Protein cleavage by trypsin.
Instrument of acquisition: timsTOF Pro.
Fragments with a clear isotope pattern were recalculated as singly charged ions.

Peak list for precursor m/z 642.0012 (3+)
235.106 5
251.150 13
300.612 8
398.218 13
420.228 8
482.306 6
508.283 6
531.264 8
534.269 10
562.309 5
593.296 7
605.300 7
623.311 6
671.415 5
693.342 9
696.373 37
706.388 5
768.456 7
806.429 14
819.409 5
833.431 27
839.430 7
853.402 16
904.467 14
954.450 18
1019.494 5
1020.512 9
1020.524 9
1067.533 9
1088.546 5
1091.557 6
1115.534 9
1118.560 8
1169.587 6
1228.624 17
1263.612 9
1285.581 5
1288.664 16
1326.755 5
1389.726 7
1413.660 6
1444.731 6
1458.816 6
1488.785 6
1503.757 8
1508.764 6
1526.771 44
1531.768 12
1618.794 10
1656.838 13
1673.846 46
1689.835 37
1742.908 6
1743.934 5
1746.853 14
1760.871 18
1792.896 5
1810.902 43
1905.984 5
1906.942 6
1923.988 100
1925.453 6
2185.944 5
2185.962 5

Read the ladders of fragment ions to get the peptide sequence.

Converting the precursor at m/z 642.0012 (3+) to neutral mass gives 1922.982 Da.

The y series is read from the C-terminus and starts from water plus a proton (19.018):
y(n) 420.228: +401.210 = an open gap
y(n) 696.373: +276.145 = possibly L/I + Y
y(n) 833.431: +137.058 = H
y(n) 904.467: +71.036 = A
y(n) 1019.494: +115.027 = D
y(n) 1118.560: +99.066 = V
y(n) 1288.664: +170.104 = possibly A + V, or G + L/I
y(n) 1389.726: +101.062 = T
y(n) 1526.771: +137.045 = H
y(n) 1673.846: +147.075 = F
y(n) 1810.902: +137.056 = H
Last y -> MH+ (whole peptide): 113.09 = L/I

b series from the N-terminal end, starting value H+ (1.007):
b2 251.150: +250.143 = possibly H + L/I
b3 398.218: +147.068 = F
b(n) 693.342: +295.124 = an open gap
b(n) 806.429: +113.087 = L/I
b(n) 1020.524: +214.095 = possibly D + V
b(n) 1091.557: +71.033 = A
b(n) 1228.624: +137.067 = H

Across the two ladders, b 693.342 to the complement of y 1288.664: 57.01 = G

The steps fix LHFHTGLVDAH<gap 276.145><gap 401.210>, where a mass stands for residues that they leave open. Mass does not tell L from I, so L stands for either.

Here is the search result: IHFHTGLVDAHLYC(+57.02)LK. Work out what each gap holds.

276.145 Da is LY, whose residues add up to 276.147.
401.210 Da is C(+57.02)LK, whose residues add up to 401.210.
The whole peptide comes to 1922.983 Da, against 1922.982 measured.

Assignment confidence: very high
Annotation: 251.150 -> b2, 398.218 -> b3, 420.228 -> y3, 693.342 -> b6, 696.373 -> y5, 806.429 -> b7, 833.431 -> y6, 904.467 -> y7, 1019.494 -> y8, 1020.524 -> b9, 1091.557 -> b10, 1118.560 -> y9, 1228.624 -> b11, 1288.664 -> y11, 1389.726 -> y12, 1508.764 -> y13-H2O, 1526.771 -> y13, 1656.838 -> y14-NH3, 1673.846 -> y14, 1792.896 -> y15-H2O, 1810.902 -> y15, 1923.988 -> p